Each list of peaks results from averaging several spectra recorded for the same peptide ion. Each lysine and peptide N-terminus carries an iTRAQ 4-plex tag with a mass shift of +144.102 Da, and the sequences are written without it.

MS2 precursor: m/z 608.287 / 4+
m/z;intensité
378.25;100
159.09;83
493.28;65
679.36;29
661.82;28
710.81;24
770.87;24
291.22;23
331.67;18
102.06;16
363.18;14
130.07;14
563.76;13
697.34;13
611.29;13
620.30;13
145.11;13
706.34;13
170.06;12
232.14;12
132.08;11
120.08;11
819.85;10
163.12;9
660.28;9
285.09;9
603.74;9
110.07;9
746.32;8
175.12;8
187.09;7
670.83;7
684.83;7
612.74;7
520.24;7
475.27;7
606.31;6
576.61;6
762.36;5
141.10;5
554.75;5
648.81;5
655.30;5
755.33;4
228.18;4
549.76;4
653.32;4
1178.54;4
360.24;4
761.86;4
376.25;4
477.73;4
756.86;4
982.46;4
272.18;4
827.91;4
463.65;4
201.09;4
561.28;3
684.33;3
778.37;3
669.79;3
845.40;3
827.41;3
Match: SMPTS(ph)QSHGSLTAELWDSK
Probability: 0.50
Runners-up: SMPTSQS(ph)HGSLTAELWDSK, probability 0.40
Protein match: Protein PRRC2C (Prrc2c, Q3TLH4)
Organism: Mus musculus
Fragment assignments (top candidate): 291.22 is y1, 378.25 is y2, 493.28 is y3, 679.36 is y4, 232.14 is b1, 363.18 is b2, 561.28 is b4, 612.74 is b10++, 755.33 is b13++, 819.85 is b14++, 360.24 is y2-H2O, 475.27 is y3-H2O, 331.67 is y4-NH3++, 845.40 is b7-H3PO4, 982.46 is b8-H3PO4, 520.24 is b9-H3PO4++, 563.76 is b10-H3PO4++, 603.74 is b10-H2O++, 620.30 is b11-H3PO4++, 660.28 is b11-H2O++, 670.83 is b12-H3PO4++, 710.81 is b12-H2O++, 706.34 is b13-H3PO4++, 746.32 is b13-H2O++, 770.87 is b14-H3PO4++, 827.41 is b15-H3PO4++, 201.09 is internal AE, 102.06 is imm(E), 110.07 is imm(H), 159.09 is imm(W), 145.11 is whole tag, 827.91 is b15-H3PO4++ iso1

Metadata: The sample under study is from Mus musculus. The fragmentation method was HCD.